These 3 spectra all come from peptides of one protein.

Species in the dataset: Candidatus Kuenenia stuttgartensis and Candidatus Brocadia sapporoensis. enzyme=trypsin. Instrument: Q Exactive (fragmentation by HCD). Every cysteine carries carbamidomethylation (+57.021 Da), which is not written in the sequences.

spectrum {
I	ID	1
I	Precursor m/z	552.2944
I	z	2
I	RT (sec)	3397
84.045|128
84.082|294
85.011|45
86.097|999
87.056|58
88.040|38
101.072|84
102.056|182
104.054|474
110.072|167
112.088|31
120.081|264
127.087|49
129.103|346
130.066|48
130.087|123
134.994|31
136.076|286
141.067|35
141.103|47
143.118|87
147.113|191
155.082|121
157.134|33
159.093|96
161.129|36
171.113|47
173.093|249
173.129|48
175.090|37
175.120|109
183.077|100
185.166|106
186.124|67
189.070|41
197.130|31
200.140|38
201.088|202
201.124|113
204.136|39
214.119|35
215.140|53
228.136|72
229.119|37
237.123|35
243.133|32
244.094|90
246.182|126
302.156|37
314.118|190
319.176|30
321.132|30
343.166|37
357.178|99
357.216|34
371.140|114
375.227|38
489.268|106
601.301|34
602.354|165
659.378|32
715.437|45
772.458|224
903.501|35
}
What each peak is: y1 (147.113), y2 (246.182), y3 (375.227), y4 (489.268), y5 (602.354), y6 (715.437), y7 (772.458), y8 (903.501), b2 (201.088), y1-H2O (129.103), y1-NH3 (130.087), y3-H2O (357.216), b2-H2O (183.077), b3-H2O (314.118), b4-H2O (371.140), a1 (102.056), a2 (173.093), int. GL-CO (143.118), int. GL (171.113), int. MG (189.070), int. LN-CO (200.140), int. EV-CO (201.124), int. LN (228.136), int. EV (229.119), int. NE (244.094), int. MGL (302.156), int. LNE (357.178), immonium E-H2O (84.045), immonium K-NH3 (84.082), immonium L/I (86.097), immonium N (87.056), immonium M (104.054)
First choice: EAMGLLNEVK
Est. probability: 99%

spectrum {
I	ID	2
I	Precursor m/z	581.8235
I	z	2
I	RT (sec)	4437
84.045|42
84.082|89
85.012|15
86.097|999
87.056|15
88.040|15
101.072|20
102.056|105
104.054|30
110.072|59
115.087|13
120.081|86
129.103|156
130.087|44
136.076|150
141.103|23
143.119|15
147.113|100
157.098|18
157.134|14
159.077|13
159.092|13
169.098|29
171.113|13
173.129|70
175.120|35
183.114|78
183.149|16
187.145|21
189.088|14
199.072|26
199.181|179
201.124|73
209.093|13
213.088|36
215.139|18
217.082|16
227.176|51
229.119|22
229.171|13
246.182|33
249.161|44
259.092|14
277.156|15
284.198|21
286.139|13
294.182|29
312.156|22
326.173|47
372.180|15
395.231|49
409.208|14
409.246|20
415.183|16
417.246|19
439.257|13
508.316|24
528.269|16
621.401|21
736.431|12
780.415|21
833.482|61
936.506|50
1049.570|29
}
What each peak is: y1 (147.113), y2 (294.182), y3 (395.231), y4 (508.316), y5 (621.401), y6 (736.431), y7 (833.482), y7++ (417.246), y9 (1049.570), b2 (201.124), y1-H2O (129.103), y1-NH3 (130.087), y2-NH3 (277.156), b2-H2O (183.114), b3-H2O (312.156), b4-H2O (409.208), a2 (173.129), int. LT-CO (187.145), int. SE-CO (189.088), int. SE-H2O (199.072), int. PD (213.088), int. LT (215.139), int. SE (217.082), int. DL (229.119), int. PDL (326.173), int. PDLL (439.257), immonium E-H2O (84.045), immonium K-NH3 (84.082), immonium L/I (86.097), immonium D (88.040), immonium E (102.056), immonium F (120.081)
First choice: ISEPDLLTFK
Est. probability: 99%
Probable co-eluting peptide: ILGVEELYVK/2 at m/z 581.84, with b2 (227.176), y2 (246.182), b3 (284.198), y3 (409.246), y6 (780.415), y8 (936.506)

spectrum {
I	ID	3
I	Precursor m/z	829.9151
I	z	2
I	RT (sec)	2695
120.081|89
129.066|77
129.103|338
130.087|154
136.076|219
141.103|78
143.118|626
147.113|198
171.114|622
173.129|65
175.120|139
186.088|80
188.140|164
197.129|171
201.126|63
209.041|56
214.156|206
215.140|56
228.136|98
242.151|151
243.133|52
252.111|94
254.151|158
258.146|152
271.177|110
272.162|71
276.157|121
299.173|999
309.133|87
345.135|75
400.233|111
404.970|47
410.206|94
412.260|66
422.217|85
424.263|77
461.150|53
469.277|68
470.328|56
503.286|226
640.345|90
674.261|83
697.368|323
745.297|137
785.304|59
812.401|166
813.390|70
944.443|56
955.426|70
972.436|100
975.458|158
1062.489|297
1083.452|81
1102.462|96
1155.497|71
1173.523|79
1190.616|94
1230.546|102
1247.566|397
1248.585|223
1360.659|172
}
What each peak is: y1 (147.113), y2 (276.157), y4 (503.286), y5 (640.345), y6 (697.368), y7 (812.401), y8 (975.458), y9 (1062.489), y11 (1247.566), y12 (1360.659), b2 (171.114), b3 (299.173), b4 (412.260), b5 (469.277), y1-H2O (129.103), y1-NH3 (130.087), y2-H2O (258.146), y10-NH3 (1173.523), y11-NH3 (1230.546), b9-H2O (944.443), a2 (143.118), a3 (271.177), int. GQ (186.088), int. LQ-CO (214.156), int. IE-CO (215.140), int. NI (228.136), int. LQ (242.151), int. IE (243.133), int. HN (252.111), int. GHN (309.133), int. GHNI (422.217), immonium Y (136.076)
First choice: GLQLGQSYDGHNIEK
Est. probability: 99%

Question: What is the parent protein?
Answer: RNA polymerase alpha subunit C-terminal domain-containing protein (KsCSTR_05280, Q1Q053, Kuenenia stuttgartiensis).

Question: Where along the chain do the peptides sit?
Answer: EAMGLLNEVK (80-89), ISEPDLLTFK (325-334), GLQLGQSYDGHNIEK (352-366).

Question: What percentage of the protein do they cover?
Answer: Of 380 residues, they cover 35 (9%).